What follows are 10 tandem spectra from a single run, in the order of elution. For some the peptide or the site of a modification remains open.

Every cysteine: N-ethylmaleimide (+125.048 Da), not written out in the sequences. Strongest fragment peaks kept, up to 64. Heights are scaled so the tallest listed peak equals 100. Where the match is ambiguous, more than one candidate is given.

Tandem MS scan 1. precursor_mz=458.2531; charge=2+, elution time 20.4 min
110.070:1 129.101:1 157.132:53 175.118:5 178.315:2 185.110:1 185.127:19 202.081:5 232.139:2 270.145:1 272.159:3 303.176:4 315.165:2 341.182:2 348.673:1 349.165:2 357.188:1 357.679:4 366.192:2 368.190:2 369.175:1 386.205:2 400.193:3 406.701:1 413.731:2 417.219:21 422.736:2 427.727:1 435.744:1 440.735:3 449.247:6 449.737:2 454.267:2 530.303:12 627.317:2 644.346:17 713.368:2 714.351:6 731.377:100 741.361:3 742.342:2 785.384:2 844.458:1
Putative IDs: {"ALSNINQR": "secure, 99%"}
Calculated mass: 914.4934 Da
Matched intensity: 91%
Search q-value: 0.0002
Measured neutral mass: 914.492 Da
Peptide ends: one end was not made by the enzyme
Ions assigned:
110.070 1 n/a
129.101 1 n/a
157.132 53 a2+
175.118 5 y1+
178.315 2 n/a
185.110 1 n/a
185.127 19 b2+
202.081 5 int(SN)
232.139 2 n/a
270.145 1 n/a
272.159 3 b3+
303.176 4 y2+
315.165 2 int(LSN)
341.182 2 n/a
348.673 1 n/a
349.165 2 n/a
357.188 1 y6-H2O++
357.679 4 y6-NH3++
366.192 2 y6++
368.190 2 b4-H2O+
369.175 1 b4-NH3+
386.205 2 b4+
400.193 3 y3-NH3+
406.701 1 n/a
413.731 2 y7-H2O++
417.219 21 y3+
422.736 2 y7++
427.727 1 n/a
435.744 1 n/a
440.735 3 n/a
449.247 6 parent-H2O++
449.737 2 parent-NH3++
454.267 2 n/a
530.303 12 y4+
627.317 2 y5-NH3+
644.346 17 y5+
713.368 2 y6-H2O+
714.351 6 y6-NH3+
731.377 100 y6+
741.361 3 n/a
742.342 2 n/a
785.384 2 n/a
844.458 1 y7+

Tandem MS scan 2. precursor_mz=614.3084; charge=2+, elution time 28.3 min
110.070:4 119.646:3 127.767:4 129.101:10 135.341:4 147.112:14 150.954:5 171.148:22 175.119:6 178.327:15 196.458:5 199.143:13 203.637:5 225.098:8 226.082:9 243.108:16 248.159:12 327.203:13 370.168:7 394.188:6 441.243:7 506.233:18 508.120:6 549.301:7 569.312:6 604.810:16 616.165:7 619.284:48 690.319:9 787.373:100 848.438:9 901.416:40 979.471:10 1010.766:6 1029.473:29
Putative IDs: {"VVQNPAPYSD(-h2o)R": "uncertain, 50%", "VVQNPAPYS(-h2o)DR": "uncertain, 40%"}
Measured neutral mass: 1226.602 Da
Ions assigned, assuming the first:
110.070 4 n/a
119.646 3 n/a
127.767 4 n/a
129.101 10 n/a
135.341 4 n/a
147.112 14 n/a
150.954 5 n/a
171.148 22 a2+
175.119 6 y1+
178.327 15 n/a
196.458 5 n/a
199.143 13 b2+
203.637 5 n/a
225.098 8 n/a
226.082 9 n/a
243.108 16 int(QN)
248.159 12 n/a
327.203 13 b3+
370.168 7 n/a
394.188 6 y7++
441.243 7 b4+
506.233 18 y9-H2O++
508.120 6 n/a
549.301 7 n/a
569.312 6 n/a
604.810 16 n/a
616.165 7 n/a
619.284 48 y5+
690.319 9 y6+
787.373 100 y7+
848.438 9 n/a
901.416 40 y8+
979.471 10 n/a
1010.766 6 n/a
1029.473 29 y9+

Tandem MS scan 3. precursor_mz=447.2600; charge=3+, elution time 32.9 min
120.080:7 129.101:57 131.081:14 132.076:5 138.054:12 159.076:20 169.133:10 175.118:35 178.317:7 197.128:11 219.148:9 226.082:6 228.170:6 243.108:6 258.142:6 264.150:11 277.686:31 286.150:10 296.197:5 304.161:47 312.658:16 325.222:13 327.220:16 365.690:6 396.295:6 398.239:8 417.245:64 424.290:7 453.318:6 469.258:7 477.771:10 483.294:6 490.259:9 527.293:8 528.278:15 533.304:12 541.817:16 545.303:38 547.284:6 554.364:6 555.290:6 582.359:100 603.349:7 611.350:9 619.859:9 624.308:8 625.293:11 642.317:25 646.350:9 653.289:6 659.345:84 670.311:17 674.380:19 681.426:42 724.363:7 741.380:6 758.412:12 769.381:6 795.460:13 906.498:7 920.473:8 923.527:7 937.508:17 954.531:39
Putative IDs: {"TGVKPVVNQIER": "secure, 99%"}
Calculated mass: 1338.7619 Da
Matched intensity: 70%
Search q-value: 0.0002
Measured neutral mass: 1338.758 Da
Peptide ends: one end was not made by the enzyme
Ions assigned:
120.080 7 n/a
129.101 57 n/a
131.081 14 a2+
132.076 5 n/a
138.054 12 n/a
159.076 20 b2+
169.133 10 int(PV-CO)
175.118 35 y1+
178.317 7 n/a
197.128 11 int(PV)
219.148 9 n/a
226.082 6 n/a
228.170 6 int(VK)
243.108 6 int(NQ)
258.142 6 b3+
264.150 11 y4-H2O++
277.686 31 n/a
286.150 10 y2-H2O+
296.197 5 int(PVV)
304.161 47 y2+
312.658 16 n/a
325.222 13 int(VKP)
327.220 16 n/a
365.690 6 n/a
396.295 6 n/a
398.239 8 b8++
417.245 64 y3+
424.290 7 int(VKPV)
453.318 6 n/a
469.258 7 y8-NH3++
477.771 10 y8++
483.294 6 b5+
490.259 9 n/a
527.293 8 y4-H2O+
528.278 15 y4-NH3+
533.304 12 y9-NH3++
541.817 16 y9++
545.303 38 y4+
547.284 6 n/a
554.364 6 a6+
555.290 6 n/a
582.359 100 b6+
603.349 7 n/a
611.350 9 y11-NH3++
619.859 9 y11++
624.308 8 n/a
625.293 11 n/a
642.317 25 y5-NH3+
646.350 9 n/a
653.289 6 n/a
659.345 84 y5+
670.311 17 n/a
674.380 19 n/a
681.426 42 b7+
724.363 7 n/a
741.380 6 y6-NH3+
758.412 12 y6+
769.381 6 n/a
795.460 13 n/a
906.498 7 b9-NH3+
920.473 8 n/a
923.527 7 b9+
937.508 17 y8-NH3+
954.531 39 y8+

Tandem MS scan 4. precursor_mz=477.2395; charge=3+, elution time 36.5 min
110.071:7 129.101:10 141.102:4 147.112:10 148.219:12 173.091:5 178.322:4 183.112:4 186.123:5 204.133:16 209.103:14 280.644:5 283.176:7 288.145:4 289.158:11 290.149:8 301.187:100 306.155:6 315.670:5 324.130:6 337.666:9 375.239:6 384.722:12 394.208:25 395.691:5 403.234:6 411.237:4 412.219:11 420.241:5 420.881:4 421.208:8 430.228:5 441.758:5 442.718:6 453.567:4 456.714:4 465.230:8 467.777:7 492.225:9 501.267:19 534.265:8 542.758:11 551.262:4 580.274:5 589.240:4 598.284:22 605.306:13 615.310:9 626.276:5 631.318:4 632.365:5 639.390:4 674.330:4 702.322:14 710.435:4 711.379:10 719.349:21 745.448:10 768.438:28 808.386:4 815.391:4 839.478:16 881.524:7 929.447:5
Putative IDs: {"APHADLNLN(-nh3)AEPGK": "favoured, 65%", "APHADLN(-nh3)LNAEPGK": "outside chance, 5%"}
Measured neutral mass: 1428.697 Da
Ions assigned, assuming the first:
110.071 7 H immonium
129.101 10 y1-H2O+
141.102 4 a2+
147.112 10 y1+
148.219 12 n/a
173.091 5 n/a
178.322 4 n/a
183.112 4 n/a
186.123 5 y2-H2O+
204.133 16 y2+
209.103 14 int(HA)
280.644 5 n/a
283.176 7 y3-H2O+
288.145 4 b3-H2O+
289.158 11 n/a
290.149 8 n/a
301.187 100 y3+
306.155 6 b3+
315.670 5 n/a
324.130 6 int(HAD)
337.666 9 n/a
375.239 6 n/a
384.722 12 n/a
394.208 25 n/a
395.691 5 n/a
403.234 6 n/a
411.237 4 n/a
412.219 11 y4-H2O+
420.241 5 n/a
420.881 4 n/a
421.208 8 y12+++
430.228 5 y4+
441.758 5 n/a
442.718 6 n/a
453.567 4 n/a
456.714 4 b9-NH3++
465.230 8 b9++
467.777 7 n/a
492.225 9 b5+
501.267 19 y5+
534.265 8 int(PHADL)
542.758 11 n/a
551.262 4 n/a
580.274 5 y6-H2O+
589.240 4 n/a
598.284 22 y6+
605.306 13 b6+
615.310 9 n/a
626.276 5 n/a
631.318 4 y12++
632.365 5 n/a
639.390 4 n/a
674.330 4 n/a
702.322 14 b7-NH3+
710.435 4 n/a
711.379 10 y7+
719.349 21 b7+
745.448 10 n/a
768.438 28 n/a
808.386 4 y8-NH3+
815.391 4 b8-NH3+
839.478 16 n/a
881.524 7 n/a
929.447 5 b9+

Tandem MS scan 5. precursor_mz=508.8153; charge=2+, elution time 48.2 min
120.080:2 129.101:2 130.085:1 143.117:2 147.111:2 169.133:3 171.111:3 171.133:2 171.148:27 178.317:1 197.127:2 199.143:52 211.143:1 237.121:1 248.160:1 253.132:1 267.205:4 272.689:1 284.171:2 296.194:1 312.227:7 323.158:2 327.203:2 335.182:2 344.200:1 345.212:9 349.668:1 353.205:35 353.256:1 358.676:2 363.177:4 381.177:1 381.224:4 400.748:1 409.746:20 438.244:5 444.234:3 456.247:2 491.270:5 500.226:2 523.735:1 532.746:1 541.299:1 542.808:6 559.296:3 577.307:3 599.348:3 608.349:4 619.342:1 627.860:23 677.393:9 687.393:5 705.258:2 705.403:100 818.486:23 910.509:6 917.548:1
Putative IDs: {"VVIPVAGPHK": "secure, 99%"}
Calculated mass: 1015.6179 Da
Matched intensity: 74%
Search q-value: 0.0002
Measured neutral mass: 1015.616 Da
Peptide ends: one end was not made by the enzyme
Ions assigned:
120.080 2 n/a
129.101 2 y1-H2O+
130.085 1 y1-NH3+
143.117 2 int(VA-CO)
147.111 2 y1+
169.133 3 int(PV-CO)
171.111 3 int(VA)
171.133 2 n/a
171.148 27 a2+
178.317 1 n/a
197.127 2 int(PV)
199.143 52 b2+
211.143 1 int(IP)
237.121 1 n/a
248.160 1 n/a
253.132 1 n/a
267.205 4 n/a
272.689 1 n/a
284.171 2 y2+
296.194 1 n/a
312.227 7 b3+
323.158 2 n/a
327.203 2 n/a
335.182 2 n/a
344.200 1 n/a
345.212 9 n/a
349.668 1 n/a
353.205 35 y7++
353.256 1 n/a
358.676 2 n/a
363.177 4 int(AGPH)
381.177 1 n/a
381.224 4 y3+
400.748 1 n/a
409.746 20 y8++
438.244 5 y4+
444.234 3 n/a
456.247 2 n/a
491.270 5 n/a
500.226 2 n/a
523.735 1 n/a
532.746 1 n/a
541.299 1 n/a
542.808 6 n/a
559.296 3 int(PVAGPH)
577.307 3 n/a
599.348 3 n/a
608.349 4 y6+
619.342 1 n/a
627.860 23 n/a
677.393 9 n/a
687.393 5 n/a
705.258 2 n/a
705.403 100 y7+
818.486 23 y8+
910.509 6 n/a
917.548 1 y9+

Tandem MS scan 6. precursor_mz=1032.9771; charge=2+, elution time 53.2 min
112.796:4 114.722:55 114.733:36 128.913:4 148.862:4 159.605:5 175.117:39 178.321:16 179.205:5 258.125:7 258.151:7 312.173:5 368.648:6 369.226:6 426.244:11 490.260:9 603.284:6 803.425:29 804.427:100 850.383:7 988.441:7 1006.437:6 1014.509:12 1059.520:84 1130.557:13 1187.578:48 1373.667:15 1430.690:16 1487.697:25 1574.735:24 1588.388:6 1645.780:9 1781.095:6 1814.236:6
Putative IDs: {"SFGGAASGGWGAPAQSSYGPPR": "secure, 99%"}
Calculated mass: 2063.9450 Da
Matched intensity: 49%
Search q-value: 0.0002
Measured neutral mass: 2063.940 Da
Peptide ends: one end was not made by the enzyme
Ions assigned:
112.796 4 n/a
114.722 55 n/a
114.733 36 n/a
128.913 4 n/a
148.862 4 n/a
159.605 5 n/a
175.117 39 y1+
178.321 16 n/a
179.205 5 n/a
258.125 7 n/a
258.151 7 n/a
312.173 5 n/a
368.648 6 n/a
369.226 6 y3+
426.244 11 y4+
490.260 9 n/a
603.284 6 n/a
803.425 29 n/a
804.427 100 n/a
850.383 7 y18-NH3++
988.441 7 b12-H2O+
1006.437 6 b12+
1014.509 12 n/a
1059.520 84 y10+
1130.557 13 y11+
1187.578 48 y12+
1373.667 15 y13+
1430.690 16 y14+
1487.697 25 y15+
1574.735 24 y16+
1588.388 6 n/a
1645.780 9 y17+
1781.095 6 n/a
1814.236 6 n/a

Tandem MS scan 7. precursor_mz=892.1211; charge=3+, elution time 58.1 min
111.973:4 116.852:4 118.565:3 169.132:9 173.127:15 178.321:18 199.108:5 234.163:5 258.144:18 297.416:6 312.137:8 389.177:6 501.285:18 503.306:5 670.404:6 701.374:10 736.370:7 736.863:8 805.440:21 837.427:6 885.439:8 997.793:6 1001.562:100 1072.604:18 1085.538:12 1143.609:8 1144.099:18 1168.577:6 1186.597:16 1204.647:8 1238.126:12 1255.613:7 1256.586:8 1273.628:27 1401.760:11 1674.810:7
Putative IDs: {"SIGMPTRENVTSPTMAPVSSQALATK": "probable, 90%"}
Calculated mass: 2673.3466 Da
Matched intensity: 68%
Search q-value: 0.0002
Measured neutral mass: 2673.341 Da
Peptide ends: one end was not made by the enzyme
Ions assigned:
111.973 4 n/a
116.852 4 n/a
118.565 3 n/a
169.132 9 n/a
173.127 15 a2+
178.321 18 n/a
199.108 5 int(PT)
234.163 5 n/a
258.144 18 b3+
297.416 6 n/a
312.137 8 n/a
389.177 6 n/a
501.285 18 y10++
503.306 5 n/a
670.404 6 n/a
701.374 10 y14++
736.370 7 b14++
736.863 8 n/a
805.440 21 y8+
837.427 6 n/a
885.439 8 n/a
997.793 6 n/a
1001.562 100 y10+
1072.604 18 y11+
1085.538 12 b10+
1143.609 8 y22++
1144.099 18 n/a
1168.577 6 b11-H2O+
1186.597 16 b11+
1204.647 8 n/a
1238.126 12 n/a
1255.613 7 b12-H2O+
1256.586 8 b12-NH3+
1273.628 27 b12+
1401.760 11 y14+
1674.810 7 n/a

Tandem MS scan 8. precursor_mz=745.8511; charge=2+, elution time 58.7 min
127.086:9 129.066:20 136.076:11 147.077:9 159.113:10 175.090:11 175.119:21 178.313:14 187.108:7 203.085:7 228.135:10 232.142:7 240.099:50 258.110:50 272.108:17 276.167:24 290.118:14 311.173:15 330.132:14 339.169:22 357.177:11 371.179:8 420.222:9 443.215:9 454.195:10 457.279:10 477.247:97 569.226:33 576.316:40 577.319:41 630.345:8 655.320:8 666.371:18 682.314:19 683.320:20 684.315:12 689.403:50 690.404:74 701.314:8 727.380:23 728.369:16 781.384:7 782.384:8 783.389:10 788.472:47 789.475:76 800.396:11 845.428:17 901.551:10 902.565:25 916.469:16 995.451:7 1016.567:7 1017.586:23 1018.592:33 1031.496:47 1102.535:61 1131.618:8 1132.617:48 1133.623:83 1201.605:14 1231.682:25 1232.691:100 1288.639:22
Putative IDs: {"AMSVADASQLCAAK": "probable, 90%"}
Calculated mass: 1489.6905 Da
Matched intensity: 15%
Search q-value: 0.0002
Measured neutral mass: 1489.688 Da
Peptide ends: one end was not made by the enzyme
Ions assigned:
127.086 9 n/a
129.066 20 n/a
136.076 11 n/a
147.077 9 n/a
159.113 10 n/a
175.090 11 a2+
175.119 21 n/a
178.313 14 n/a
187.108 7 n/a
203.085 7 b2+
228.135 10 n/a
232.142 7 n/a
240.099 50 n/a
258.110 50 n/a
272.108 17 b3-H2O+
276.167 24 n/a
290.118 14 b3+
311.173 15 n/a
330.132 14 n/a
339.169 22 n/a
357.177 11 n/a
371.179 8 b4-H2O+
420.222 9 n/a
443.215 9 n/a
454.195 10 n/a
457.279 10 n/a
477.247 97 n/a
569.226 33 n/a
576.316 40 n/a
577.319 41 n/a
630.345 8 n/a
655.320 8 n/a
666.371 18 n/a
682.314 19 n/a
683.320 20 n/a
684.315 12 n/a
689.403 50 n/a
690.404 74 n/a
701.314 8 n/a
727.380 23 n/a
728.369 16 n/a
781.384 7 n/a
782.384 8 n/a
783.389 10 n/a
788.472 47 n/a
789.475 76 n/a
800.396 11 n/a
845.428 17 y7+
901.551 10 n/a
902.565 25 n/a
916.469 16 y8+
995.451 7 n/a
1016.567 7 n/a
1017.586 23 n/a
1018.592 33 n/a
1031.496 47 y9+
1102.535 61 y10+
1131.618 8 n/a
1132.617 48 n/a
1133.623 83 n/a
1201.605 14 y11+
1231.682 25 n/a
1232.691 100 n/a
1288.639 22 y12+

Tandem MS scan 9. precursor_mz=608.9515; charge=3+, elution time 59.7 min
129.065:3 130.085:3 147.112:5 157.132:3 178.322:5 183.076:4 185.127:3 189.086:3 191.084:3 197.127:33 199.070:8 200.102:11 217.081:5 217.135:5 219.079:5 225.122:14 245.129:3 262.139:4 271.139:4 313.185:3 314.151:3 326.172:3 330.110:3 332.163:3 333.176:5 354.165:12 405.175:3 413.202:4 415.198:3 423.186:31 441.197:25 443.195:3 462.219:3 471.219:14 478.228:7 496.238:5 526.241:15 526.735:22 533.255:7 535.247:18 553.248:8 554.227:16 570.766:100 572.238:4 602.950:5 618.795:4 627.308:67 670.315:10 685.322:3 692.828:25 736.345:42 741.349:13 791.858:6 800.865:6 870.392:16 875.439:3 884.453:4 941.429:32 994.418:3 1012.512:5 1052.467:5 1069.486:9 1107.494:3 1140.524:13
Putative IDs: {"E(-h2o)IESMIAQAEAHAEADK": "uncertain, 50%", "EIE(-h2o)SMIAQAEAHAEADK": "uncertain, 40%"}
Measured neutral mass: 1823.833 Da
Ions assigned, assuming the first:
129.065 3 n/a
130.085 3 y1-NH3+
147.112 5 y1+
157.132 3 int(IA-CO)
178.322 5 n/a
183.076 4 n/a
185.127 3 int(IA)
189.086 3 int(ES-CO)
191.084 3 int(SM-CO)
197.127 33 a2+
199.070 8 int(ES-H2O)
200.102 11 int(AQ)
217.081 5 int(ES)
217.135 5 int(MI-CO)
219.079 5 int(SM)
225.122 14 b2+
245.129 3 int(MI)
262.139 4 y2+
271.139 4 int(AQA)
313.185 3 int(IAQ)
314.151 3 int(SMI-H2O)
326.172 3 a3+
330.110 3 n/a
332.163 3 int(SMI)
333.176 5 y3+
354.165 12 b3+
405.175 3 n/a
413.202 4 a4+
415.198 3 n/a
423.186 31 b4-H2O+
441.197 25 b4+
443.195 3 n/a
462.219 3 y4+
471.219 14 y9++
478.228 7 n/a
496.238 5 n/a
526.241 15 y10-H2O++
526.735 22 y10-NH3++
533.255 7 y5+
535.247 18 y10++
553.248 8 n/a
554.227 16 b5-H2O+
570.766 100 y11++
572.238 4 b5+
602.950 5 parent-H2O+++
618.795 4 y12-NH3++
627.308 67 y12++
670.315 10 y6+
685.322 3 b6+
692.828 25 y13++
736.345 42 y14++
741.349 13 y7+
791.858 6 y15-H2O++
800.865 6 y15++
870.392 16 y8+
875.439 3 n/a
884.453 4 n/a
941.429 32 y9+
994.418 3 n/a
1012.512 5 n/a
1052.467 5 y10-NH3+
1069.486 9 y10+
1107.494 3 n/a
1140.524 13 y11+

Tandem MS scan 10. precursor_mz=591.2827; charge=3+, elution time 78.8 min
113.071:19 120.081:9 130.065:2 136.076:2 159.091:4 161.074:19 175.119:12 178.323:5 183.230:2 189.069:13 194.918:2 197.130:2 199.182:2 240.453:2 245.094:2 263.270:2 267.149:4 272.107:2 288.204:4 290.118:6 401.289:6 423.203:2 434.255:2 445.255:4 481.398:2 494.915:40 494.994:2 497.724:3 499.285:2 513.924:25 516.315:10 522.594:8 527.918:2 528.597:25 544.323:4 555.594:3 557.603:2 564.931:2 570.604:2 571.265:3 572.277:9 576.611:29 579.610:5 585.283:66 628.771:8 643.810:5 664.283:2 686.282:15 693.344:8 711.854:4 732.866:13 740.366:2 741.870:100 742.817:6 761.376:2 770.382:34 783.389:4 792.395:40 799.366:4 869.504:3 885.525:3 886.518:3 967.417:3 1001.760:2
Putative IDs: {"GMTPVAAYLAQDDIIR with a calcium ion in place of two protons (+37.947 Da); the site is not settled": "probable, 90%"}
Measured neutral mass: 1770.826 Da
Ions assigned:
113.071 19 n/a
120.081 9 n/a
130.065 2 n/a
136.076 2 Y immonium
159.091 4 n/a
161.074 19 a2+
175.119 12 y1+
178.323 5 n/a
183.230 2 n/a
189.069 13 b2+
194.918 2 n/a
197.130 2 int(PV)
199.182 2 n/a
240.453 2 n/a
245.094 2 n/a
263.270 2 n/a
267.149 4 n/a
272.107 2 b3-H2O+
288.204 4 y2+
290.118 6 b3+
401.289 6 y3+
423.203 2 n/a
434.255 2 n/a
445.255 4 n/a
481.398 2 n/a
494.915 40 y13+++
494.994 2 n/a
497.724 3 n/a
499.285 2 y4-NH3+
513.924 25 n/a
516.315 10 y4+
522.594 8 n/a
527.918 2 n/a
528.597 25 y14+++
544.323 4 n/a
555.594 3 n/a
557.603 2 n/a
564.931 2 n/a
570.604 2 n/a
571.265 3 n/a
572.277 9 y15+++
576.611 29 n/a
579.610 5 n/a
585.283 66 parent-H2O+++
628.771 8 n/a
643.810 5 y11++
664.283 2 n/a
686.282 15 n/a
693.344 8 y12++
711.854 4 n/a
732.866 13 y13-H2O++
740.366 2 n/a
741.870 100 y13++
742.817 6 n/a
761.376 2 n/a
770.382 34 n/a
783.389 4 y14-H2O++
792.395 40 y14++
799.366 4 n/a
869.504 3 n/a
885.525 3 n/a
886.518 3 n/a
967.417 3 n/a
1001.760 2 n/a

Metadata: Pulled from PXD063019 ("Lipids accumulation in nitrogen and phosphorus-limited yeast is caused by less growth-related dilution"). The study's record names Yarrowia lipolytica and Rhodotorula toruloides. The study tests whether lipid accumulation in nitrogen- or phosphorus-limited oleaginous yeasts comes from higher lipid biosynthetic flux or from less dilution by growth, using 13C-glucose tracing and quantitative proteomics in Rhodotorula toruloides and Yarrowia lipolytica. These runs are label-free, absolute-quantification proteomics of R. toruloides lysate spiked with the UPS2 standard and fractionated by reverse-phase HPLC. Experimental condition: strain: IFO0880; material: cells; method: label-free data-dependent acquisition, Orbitrap Fusion Lumos. Proteins were digested with trypsin. The data were collected using HCD fragmentation.